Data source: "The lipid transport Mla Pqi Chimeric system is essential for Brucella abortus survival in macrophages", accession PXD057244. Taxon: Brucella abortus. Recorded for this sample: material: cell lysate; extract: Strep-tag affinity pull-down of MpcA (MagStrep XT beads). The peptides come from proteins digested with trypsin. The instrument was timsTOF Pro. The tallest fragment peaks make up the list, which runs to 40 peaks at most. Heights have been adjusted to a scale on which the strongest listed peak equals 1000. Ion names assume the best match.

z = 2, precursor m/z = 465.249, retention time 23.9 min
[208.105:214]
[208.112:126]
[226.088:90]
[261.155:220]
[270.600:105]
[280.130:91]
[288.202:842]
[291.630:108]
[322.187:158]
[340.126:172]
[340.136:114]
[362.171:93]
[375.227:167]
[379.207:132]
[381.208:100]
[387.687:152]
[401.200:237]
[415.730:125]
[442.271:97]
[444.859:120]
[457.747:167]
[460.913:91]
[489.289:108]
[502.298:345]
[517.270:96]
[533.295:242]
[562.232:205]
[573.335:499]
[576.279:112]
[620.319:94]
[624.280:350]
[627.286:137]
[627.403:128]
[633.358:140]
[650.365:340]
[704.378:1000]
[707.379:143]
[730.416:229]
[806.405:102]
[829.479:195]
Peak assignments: 208.105 is b2-H2O; 288.202 is y2; 340.136 is b3-NH3; 502.298 is y4; 573.335 is y5; 624.280 is b6-H2O; 704.378 is y6
Plausible peptides:
  QPMAVDLR | 99%
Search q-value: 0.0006
Protein match: Phosphate-specific transport system accessory protein PhoU (phoU, Q57AC1)
Residues: 76-83
Organism: Brucella abortus
Residues whose order the peaks leave open: Q1-P2, V5-D6, L7-R8